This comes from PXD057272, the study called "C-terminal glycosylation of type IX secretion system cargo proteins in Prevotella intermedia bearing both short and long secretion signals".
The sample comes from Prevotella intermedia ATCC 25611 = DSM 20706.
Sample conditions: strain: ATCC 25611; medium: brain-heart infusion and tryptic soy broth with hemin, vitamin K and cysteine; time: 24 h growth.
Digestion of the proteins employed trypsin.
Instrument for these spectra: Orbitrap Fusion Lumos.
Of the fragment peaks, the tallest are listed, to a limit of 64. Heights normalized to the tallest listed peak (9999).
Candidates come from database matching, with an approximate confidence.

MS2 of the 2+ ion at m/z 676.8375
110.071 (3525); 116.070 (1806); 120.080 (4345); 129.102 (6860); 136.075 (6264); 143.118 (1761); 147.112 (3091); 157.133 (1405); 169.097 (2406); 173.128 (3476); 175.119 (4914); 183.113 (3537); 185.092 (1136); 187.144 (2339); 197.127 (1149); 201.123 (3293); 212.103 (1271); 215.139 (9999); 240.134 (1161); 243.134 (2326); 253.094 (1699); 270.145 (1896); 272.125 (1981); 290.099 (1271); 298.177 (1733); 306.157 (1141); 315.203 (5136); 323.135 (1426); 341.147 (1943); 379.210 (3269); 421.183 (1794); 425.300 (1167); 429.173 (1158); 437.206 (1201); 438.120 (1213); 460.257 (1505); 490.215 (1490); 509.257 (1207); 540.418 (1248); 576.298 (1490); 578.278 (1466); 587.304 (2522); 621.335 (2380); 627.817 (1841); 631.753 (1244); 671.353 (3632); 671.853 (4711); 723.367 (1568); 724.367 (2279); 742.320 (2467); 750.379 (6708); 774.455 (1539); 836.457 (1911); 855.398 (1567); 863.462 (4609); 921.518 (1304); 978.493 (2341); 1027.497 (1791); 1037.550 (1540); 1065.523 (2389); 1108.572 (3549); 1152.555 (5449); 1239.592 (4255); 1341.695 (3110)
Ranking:
1. LSSSDIEIEGFR: high
Mods: none; Molecular formula: C58H93N15O22; Theoretical neutral mass: 1351.6620 Da; Intensity explained: 33%; Bonds covered: 9 of 11; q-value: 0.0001; Measured neutral mass: 1351.660 Da; Order taken from the database: I8-E9, G10-F11
Fragment ions:
120.080 immonium F
173.128 a2+
175.119 y1+
183.113 b2-H2O+
201.123 b2+
270.145 b3-H2O+
290.099 internal SSD
379.210 y3+
490.215 b5+
621.335 y5+
750.379 y6+
863.462 y7+
978.493 y8+
1065.523 y9+
1152.555 y10+
1239.592 y11+